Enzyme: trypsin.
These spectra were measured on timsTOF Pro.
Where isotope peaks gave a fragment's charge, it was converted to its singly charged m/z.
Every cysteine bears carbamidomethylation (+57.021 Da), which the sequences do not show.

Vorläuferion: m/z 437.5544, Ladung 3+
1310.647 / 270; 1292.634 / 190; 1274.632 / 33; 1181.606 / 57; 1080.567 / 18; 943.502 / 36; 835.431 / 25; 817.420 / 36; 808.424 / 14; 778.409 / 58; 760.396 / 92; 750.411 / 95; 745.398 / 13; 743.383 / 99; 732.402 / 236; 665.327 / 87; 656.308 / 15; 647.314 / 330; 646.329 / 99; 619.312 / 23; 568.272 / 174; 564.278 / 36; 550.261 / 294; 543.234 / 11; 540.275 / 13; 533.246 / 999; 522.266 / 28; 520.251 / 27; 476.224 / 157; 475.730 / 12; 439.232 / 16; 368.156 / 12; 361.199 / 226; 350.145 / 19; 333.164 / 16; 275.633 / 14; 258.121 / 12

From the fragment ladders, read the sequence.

The precursor at m/z 437.5544, charge 3+, has a neutral mass of 1309.641 Da.

From the C-terminus, the y series, with water plus one proton (19.018) as its origin:
y2 361.199: +342.181 = a gap that could be R + W
y3 476.224: +115.025 = D
y4 533.246: +57.022 = G
y5 646.329: +113.083 = L/I
y6 743.383: +97.054 = P
y(n) 943.502: +200.119 = a gap that could be L/I + S, or T + V
y(n) 1080.567: +137.065 = H
y(n) 1181.606: +101.039 = T
MH+ minus the last y ion: 129.04 = E

b ladder as read from the N-terminus, with a proton (1.007) as the base:
b(n) 368.156: +367.149 = a gap, left open
b(n) 568.272: +200.116 = a gap that could be L/I + S, or T + V
b(n) 665.327: +97.055 = P
b(n) 778.409: +113.082 = L/I
b(n) 835.431: +57.022 = G
Delta (MH+ - H2O - last b): 457.21 = a gap, left open

Reading, N- to C-terminus: ETH(200.116 Da)PLGD(342.181 Da) (unresolved stretches are given as masses). Each L may be isoleucine.

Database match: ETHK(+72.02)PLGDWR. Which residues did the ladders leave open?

The gap of 200.116 is K(+72.02), calculated 200.116.
The gap of 342.181 is WR, calculated 342.180.
Peptide mass: 1309.641 Da (calculated).

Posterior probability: 90%
Explained peaks: 258.121: y4-H2O++ | 275.633: b4-H2O++ | 333.164: b5++ | 350.145: b3-H2O | 361.199: y2 | 368.156: b3 | 439.232: int THK(+72.02) | 475.730: b8++ | 476.224: y3 | 533.246: y4 | 540.275: a4 | 550.261: b4-H2O | 568.272: b4 | 646.329: y5 | 647.314: b5-H2O | 665.327: b5 | 743.383: y6 | 750.411: a6 | 760.396: b6-H2O | 778.409: b6 | 817.420: b7-H2O | 835.431: b7 | 943.502: y7 | 1080.567: y8 | 1181.606: y9 | 1310.647: parent